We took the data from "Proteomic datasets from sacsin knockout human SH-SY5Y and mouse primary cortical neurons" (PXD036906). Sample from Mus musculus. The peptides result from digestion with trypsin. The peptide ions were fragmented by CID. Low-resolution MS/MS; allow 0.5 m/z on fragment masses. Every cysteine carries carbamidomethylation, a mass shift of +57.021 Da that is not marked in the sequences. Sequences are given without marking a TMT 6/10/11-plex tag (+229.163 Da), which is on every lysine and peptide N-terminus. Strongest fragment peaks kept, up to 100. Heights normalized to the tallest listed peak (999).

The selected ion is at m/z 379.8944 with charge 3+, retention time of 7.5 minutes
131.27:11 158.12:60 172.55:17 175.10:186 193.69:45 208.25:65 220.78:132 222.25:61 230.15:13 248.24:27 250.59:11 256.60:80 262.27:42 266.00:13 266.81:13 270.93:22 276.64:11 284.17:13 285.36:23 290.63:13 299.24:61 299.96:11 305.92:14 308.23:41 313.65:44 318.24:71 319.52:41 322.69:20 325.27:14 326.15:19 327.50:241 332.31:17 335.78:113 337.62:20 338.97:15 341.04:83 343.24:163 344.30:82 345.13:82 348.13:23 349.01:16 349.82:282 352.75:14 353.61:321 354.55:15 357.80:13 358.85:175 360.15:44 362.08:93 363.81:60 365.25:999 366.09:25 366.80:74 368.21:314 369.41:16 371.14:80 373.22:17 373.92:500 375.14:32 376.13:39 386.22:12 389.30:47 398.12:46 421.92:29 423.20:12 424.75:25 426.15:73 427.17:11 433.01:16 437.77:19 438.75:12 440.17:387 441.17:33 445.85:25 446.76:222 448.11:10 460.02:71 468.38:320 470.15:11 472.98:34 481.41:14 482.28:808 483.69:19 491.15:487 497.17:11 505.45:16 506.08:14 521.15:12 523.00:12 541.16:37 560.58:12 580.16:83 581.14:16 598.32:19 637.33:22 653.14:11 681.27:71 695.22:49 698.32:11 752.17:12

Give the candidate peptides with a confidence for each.
- RGPGTPPAR (confidence 99%)

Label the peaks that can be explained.
175.10 (y1+); 343.24 (y3+); 440.17 (y4+); 220.78 (y4++); 541.16 (y5+); 299.24 (b4++); 349.82 (b5++); 446.76 (b7++); 482.28 (b8++); 158.12 (y1-NH3+); 341.04 (b5-H2O++ or b5-NH3++); 373.92 (p-H2O+++); 441.17 (y4+ iso1)